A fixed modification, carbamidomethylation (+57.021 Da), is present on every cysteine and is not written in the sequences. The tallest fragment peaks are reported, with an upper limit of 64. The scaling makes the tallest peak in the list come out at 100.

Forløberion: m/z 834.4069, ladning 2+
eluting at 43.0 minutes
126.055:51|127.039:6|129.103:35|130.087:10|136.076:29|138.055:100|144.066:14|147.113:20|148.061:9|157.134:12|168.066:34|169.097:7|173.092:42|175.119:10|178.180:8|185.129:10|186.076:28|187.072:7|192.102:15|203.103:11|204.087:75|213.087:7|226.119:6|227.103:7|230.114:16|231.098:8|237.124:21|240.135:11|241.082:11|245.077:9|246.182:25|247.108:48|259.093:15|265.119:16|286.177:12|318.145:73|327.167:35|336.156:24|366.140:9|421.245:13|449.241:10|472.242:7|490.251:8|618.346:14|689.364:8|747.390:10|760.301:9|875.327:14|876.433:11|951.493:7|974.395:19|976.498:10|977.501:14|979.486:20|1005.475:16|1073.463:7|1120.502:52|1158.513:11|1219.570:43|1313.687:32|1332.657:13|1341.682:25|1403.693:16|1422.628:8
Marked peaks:
| m/z | ion |
|---|---|
| 147.113 | y1 +K |
| 246.182 | y2 +V |
| 490.251 | y4 +ED |
| 618.346 | y5 +K |
| 747.390 | y6 +E |
| 876.433 | y7 +E |
| 1005.475 | y8 +Q[Deamidated] |
| 1120.502 | y9 +D |
| 1219.570 | y10 +V |
| 1332.657 | y11 +L |
| 1403.693 | y12 +A |
| 265.119 | b2 +YT |
| 336.156 | b3 +A |
| 449.241 | b4 +L |
| 1422.628 | b12 |
| 129.103 | y1-18 |
| 130.087 | y1-17 |
| 472.242 | y4-18 |
| 247.108 | b2-18 |
| 318.145 | b3-18 |
| 237.124 | a2 |
| 421.245 | a4 |
| 286.177 | int. TAL |
| 136.076 | imm(Y) |
Interpretation: YTALVDQ[Deamidated]EEKEDVK
Reliability: 99%
Formula: C72H114N16O29; Theoretical neutral mass: 1666.7938 Da; Share of listed intensity explained: 42%; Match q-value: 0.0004; Organism: Mus musculus; Precursor neutral mass: 1666.799 Da; Order taken from the database: Y1-T2, E11-D12

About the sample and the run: Sample conditions: organism: Mus musculus; material: brain; treatment: sialidase. The proteins underwent trypsin digestion. Mass spectrometer Orbitrap Fusion Lumos, fragmentation HCD.